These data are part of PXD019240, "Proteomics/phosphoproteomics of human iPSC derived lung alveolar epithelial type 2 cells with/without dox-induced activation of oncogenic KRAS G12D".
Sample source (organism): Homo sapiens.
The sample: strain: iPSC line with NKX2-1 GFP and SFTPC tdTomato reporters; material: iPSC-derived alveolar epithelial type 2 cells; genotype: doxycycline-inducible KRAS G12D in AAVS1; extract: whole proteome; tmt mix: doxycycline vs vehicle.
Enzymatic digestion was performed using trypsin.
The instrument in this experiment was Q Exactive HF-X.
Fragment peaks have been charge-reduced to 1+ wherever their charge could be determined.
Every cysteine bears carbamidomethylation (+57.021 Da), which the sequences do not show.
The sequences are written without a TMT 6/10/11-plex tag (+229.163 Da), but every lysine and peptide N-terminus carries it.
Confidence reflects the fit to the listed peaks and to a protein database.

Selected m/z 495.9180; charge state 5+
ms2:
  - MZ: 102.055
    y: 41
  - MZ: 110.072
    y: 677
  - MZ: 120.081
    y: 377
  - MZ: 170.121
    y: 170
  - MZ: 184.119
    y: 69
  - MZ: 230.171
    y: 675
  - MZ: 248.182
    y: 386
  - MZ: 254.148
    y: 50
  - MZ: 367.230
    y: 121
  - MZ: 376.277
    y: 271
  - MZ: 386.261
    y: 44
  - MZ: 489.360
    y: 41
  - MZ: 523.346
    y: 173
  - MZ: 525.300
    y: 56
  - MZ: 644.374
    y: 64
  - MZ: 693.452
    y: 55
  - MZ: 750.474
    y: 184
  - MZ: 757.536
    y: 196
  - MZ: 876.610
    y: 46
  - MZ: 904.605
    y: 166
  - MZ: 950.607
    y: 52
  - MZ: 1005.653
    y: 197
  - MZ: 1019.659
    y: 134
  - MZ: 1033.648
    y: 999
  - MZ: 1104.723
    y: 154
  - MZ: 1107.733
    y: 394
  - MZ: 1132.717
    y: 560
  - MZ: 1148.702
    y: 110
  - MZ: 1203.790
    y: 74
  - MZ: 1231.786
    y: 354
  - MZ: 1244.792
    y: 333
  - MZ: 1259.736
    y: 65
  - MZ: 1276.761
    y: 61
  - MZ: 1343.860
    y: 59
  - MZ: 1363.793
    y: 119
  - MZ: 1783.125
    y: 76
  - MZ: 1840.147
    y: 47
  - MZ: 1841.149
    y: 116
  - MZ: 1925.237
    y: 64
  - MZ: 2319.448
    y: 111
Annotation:
ion	m/z
Imm-E	102.055
Imm-H	110.072
Imm-F	120.081
tag ion	230.171
y(5)-NH3^2	367.230
y(1)	376.277
y(2)	523.346
y(4)	693.452
y(5)	750.474
b(3)	757.536
a(4)	876.610
b(4)	904.605
a(5)	1005.653
b(5)	1033.648
a(6)	1104.723
y(6)	1107.733
b(6)	1132.717
a(7)	1203.790
b(7)	1231.786
y(7)	1244.792
y(8)	1343.860
b(10)	1783.125
b(11)	1840.147
Possible sequences: {"GIKFEVVHKGGLFK": "almost certain, 99%"}
Calculated monoisotopic mass: 2474.5549 Da
Explained intensity: 78%
Bonds covered: 11 of 13
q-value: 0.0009
Residues whose order the peaks leave open: G1-K3